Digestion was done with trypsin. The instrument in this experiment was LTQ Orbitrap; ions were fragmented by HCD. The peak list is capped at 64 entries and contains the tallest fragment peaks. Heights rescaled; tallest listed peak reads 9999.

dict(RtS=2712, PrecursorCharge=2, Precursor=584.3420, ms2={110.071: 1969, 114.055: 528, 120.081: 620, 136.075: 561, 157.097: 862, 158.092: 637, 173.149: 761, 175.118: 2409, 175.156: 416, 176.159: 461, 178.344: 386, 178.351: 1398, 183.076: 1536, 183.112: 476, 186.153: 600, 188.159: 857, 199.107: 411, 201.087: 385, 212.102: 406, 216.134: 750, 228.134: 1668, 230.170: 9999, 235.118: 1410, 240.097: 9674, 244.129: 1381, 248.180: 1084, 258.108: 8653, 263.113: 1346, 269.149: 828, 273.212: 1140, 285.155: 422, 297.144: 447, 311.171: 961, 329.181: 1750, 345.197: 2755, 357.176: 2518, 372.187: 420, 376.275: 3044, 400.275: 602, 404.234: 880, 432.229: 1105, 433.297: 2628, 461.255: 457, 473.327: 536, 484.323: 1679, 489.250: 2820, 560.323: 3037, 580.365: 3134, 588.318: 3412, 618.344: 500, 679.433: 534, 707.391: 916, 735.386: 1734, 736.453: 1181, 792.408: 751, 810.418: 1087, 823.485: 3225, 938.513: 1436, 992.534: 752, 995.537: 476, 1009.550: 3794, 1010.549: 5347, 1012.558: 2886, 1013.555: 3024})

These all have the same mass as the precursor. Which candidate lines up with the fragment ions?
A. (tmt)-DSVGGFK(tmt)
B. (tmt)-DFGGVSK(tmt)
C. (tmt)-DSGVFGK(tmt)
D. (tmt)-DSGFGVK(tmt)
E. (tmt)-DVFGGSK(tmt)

Final answer: C, (tmt)-DSGVFGK(tmt). The counts of b and y ions that match are 8 for A, 4 for B, 12 for C, 8 for D and 4 for E.

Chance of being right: 0.99
Labelled peaks:
imm(F)	120.081
cleaved tag	230.170
internal-SGV	244.129
b(1)	345.197
y(1)	376.275
a(2)	404.234
b(2)	432.229
y(2)	433.297
a(3)	461.255
b(3)	489.250
a(4)	560.323
y(3)	580.365
b(4)	588.318
y(4)	679.433
a(5)	707.391
b(5)	735.386
y(5)	736.453
b(6)	792.408
y(6)	823.485